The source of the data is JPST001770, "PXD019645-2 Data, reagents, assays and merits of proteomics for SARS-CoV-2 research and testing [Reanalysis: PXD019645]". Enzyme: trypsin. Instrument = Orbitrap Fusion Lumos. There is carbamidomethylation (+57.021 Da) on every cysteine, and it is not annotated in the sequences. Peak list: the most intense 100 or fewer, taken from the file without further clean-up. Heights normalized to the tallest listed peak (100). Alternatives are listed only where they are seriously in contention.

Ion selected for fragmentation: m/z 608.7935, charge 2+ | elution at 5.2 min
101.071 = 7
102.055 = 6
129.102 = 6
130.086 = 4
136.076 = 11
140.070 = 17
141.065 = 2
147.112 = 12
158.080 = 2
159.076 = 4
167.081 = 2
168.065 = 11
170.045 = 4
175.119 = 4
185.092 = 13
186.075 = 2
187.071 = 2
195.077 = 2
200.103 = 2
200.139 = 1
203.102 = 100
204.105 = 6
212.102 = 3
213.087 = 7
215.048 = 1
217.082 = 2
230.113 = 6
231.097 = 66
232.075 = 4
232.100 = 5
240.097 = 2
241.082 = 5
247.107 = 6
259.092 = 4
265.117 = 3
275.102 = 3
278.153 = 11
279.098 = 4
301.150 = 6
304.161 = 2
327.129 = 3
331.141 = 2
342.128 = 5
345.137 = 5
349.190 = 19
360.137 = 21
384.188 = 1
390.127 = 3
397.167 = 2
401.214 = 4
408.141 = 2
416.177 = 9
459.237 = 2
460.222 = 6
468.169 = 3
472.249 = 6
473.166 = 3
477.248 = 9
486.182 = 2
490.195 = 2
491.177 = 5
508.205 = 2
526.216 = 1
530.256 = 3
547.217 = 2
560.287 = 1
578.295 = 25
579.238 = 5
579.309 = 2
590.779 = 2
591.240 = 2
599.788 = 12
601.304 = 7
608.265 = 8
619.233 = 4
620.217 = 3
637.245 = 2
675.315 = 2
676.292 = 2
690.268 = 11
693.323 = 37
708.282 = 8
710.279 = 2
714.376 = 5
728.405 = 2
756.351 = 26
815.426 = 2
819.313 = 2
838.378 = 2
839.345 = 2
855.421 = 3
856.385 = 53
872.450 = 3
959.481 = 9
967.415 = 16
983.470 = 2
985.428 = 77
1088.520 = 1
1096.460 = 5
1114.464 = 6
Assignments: y1 at 175.119, y2 at 304.161, y3 at 401.214, y4 at 472.249, y5++ at 301.150, y6 at 714.376, y7 at 815.426, y8 at 872.450, y9 at 959.481, y10 at 1088.520, b3 at 345.137, y3-NH3 at 384.188, y8-NH3 at 855.421, b2-H2O at 240.097, b2-NH3 at 241.082, b3-H2O at 327.129, b5-NH3 at 486.182, a1 at 101.071, a2 at 230.113, precursor-H2O++ at 599.788, immonium E at 102.055
First choice: QESGTLEAPER
Confidence: 90%
Modifications: none
Monoisotopic mass: 1215.5731 Da
Precursor mass error: -0.6 ppm
Share of listed intensity explained: 11%
Bond coverage: 10 of 10
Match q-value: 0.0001
Neutral mass: 1215.572 Da
Order taken from the database: none